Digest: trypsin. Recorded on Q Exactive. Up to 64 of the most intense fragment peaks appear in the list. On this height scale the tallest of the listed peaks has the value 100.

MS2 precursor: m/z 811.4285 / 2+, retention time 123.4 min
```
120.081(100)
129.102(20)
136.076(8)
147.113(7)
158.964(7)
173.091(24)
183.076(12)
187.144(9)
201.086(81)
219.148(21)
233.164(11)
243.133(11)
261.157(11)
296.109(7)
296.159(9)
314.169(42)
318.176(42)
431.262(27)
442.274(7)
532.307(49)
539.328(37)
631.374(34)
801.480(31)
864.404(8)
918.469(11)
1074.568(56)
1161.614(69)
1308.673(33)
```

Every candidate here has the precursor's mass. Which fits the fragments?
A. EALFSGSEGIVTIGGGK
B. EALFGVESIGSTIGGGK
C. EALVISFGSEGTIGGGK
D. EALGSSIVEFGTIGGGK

The answer is EALFSGSEGIVTIGGGK, option A.

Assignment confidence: 0.99
Interpreted peaks:
* 147.113 = y1 +K
* 261.157 = y3 +GG
* 318.176 = y4 +G
* 431.262 = y5 +I
* 532.307 = y6 +T
* 631.374 = y7 +V
* 801.480 = y9 +GI
* 1074.568 = y12 +GSE
* 1161.614 = y13 +S
* 1308.673 = y14 +F
* 201.086 = b2 +EA
* 314.169 = b3 +L
* 129.102 = y1-18
* 183.076 = b2-18
* 296.159 = b3-18
* 173.091 = a2
* 120.081 = immonium F